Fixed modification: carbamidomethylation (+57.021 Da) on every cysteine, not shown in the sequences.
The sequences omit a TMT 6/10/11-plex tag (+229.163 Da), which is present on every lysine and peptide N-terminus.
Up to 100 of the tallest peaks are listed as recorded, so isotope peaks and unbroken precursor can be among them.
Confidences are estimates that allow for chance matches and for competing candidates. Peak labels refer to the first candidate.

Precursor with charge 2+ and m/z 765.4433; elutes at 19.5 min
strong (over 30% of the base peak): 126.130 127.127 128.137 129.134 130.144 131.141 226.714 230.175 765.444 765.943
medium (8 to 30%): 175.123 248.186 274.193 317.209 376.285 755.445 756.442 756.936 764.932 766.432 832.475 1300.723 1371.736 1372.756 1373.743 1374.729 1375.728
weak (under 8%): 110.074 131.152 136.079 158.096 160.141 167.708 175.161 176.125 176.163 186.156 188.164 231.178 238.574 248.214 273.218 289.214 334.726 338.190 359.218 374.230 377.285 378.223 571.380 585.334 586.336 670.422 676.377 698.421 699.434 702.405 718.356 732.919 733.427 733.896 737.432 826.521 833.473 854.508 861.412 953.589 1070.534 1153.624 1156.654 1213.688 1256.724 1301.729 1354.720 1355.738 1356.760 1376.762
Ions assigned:
175.12  y1
274.19  y2
676.38  y6
832.48  y8
1156.65  y11
1213.69  y12
317.21  b1
374.23  b2
585.33  b4
698.42  b5
755.45  b6
854.51  b7
953.59  b8
1256.72  b11
1355.74  b12
158.10  y1-NH3
737.43  b6-H2O
289.21  a1
670.42  a5
826.52  a7
756.44  precursor-H2O++
765.44  precursor++
230.18  tag ion
126.13  reporter
127.13  reporter
128.14  reporter
129.13  reporter
130.14  reporter
131.14  reporter
131.15  reporter
176.13  y1 isotope
231.18  tag ion isotope
586.34  b4 isotope
699.43  b5 isotope
756.94  precursor-H2O++ isotope
765.94  precursor++ isotope
766.43  precursor++ 2nd isotope
833.47  y8 isotope
1356.76  b12 isotope
Possible sequences:
1) SGPNLGVVSSEVR [99%]
Mods: only the fixed ones; Elemental formula: C62[13C]4H113N18[15N]O22; Bonds covered: 9 of 12; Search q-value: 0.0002; Organism: Arabidopsis thaliana; Precursor neutral mass: 1528.872 Da; Stretches of unproven order: P3-N4, S9-E11

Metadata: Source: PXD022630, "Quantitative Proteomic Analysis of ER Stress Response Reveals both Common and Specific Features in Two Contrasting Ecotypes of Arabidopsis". The specimen is from Arabidopsis thaliana. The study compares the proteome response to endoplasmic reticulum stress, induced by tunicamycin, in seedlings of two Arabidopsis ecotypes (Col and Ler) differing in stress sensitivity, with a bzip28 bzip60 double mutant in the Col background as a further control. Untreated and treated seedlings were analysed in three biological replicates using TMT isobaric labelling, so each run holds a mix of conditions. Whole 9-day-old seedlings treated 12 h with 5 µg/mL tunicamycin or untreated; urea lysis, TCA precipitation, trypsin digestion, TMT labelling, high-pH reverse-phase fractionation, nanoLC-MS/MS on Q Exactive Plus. Conditions of this sample: material: whole seedlings. The proteins had been digested by trypsin. Ion dissociation was performed by HCD.